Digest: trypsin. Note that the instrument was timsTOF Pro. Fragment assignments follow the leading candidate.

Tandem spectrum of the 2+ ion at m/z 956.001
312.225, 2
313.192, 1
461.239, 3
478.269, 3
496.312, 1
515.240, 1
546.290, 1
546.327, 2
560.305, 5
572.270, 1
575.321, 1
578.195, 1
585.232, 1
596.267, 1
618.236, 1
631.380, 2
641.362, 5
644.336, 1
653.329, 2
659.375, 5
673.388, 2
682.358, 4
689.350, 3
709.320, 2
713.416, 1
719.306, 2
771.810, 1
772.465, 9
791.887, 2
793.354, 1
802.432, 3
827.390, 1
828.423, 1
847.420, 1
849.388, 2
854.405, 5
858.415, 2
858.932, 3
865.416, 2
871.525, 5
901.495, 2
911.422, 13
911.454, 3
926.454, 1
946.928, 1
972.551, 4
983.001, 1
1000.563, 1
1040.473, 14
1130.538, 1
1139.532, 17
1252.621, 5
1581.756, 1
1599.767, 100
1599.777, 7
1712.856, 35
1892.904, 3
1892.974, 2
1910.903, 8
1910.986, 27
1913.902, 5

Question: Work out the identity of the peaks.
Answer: {"y4": 478.27, "y6 +GF": 682.36, "y8 +GD": 854.41, "y9 +G": 911.42, "y10 +E": 1040.47, "y11 +V": 1139.53, "y12 +L": 1252.62, "y15 +PSY": 1599.78, "y16 +L": 1712.86, "b3 +VVL": 312.23, "b5 +PS": 496.31, "b6 +Y": 659.38, "b7 +L": 772.47, "b8 +V": 871.53, "b9 +E": 1000.56, "y4-17": 461.24, "y15-18": 1581.76, "b6-18": 641.36, "a6": 631.38, "parent": 1910.99, "internal-PSYLV": 560.31, "internal-PSYLVE": 689.35}

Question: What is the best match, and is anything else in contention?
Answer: VVLPSYLVEGGDGFSMIK
ID confidence: 99%

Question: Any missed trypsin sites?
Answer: Missed sites: 0.

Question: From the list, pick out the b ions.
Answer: b3, b5, b6, b7, b8 and b9.

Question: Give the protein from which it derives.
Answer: 5'-nucleotidase (LOC110522099, A0A8C7LL60, Oncorhynchus mykiss), residues 531 to 548; the same sequence is also encoded elsewhere (other genes: 3).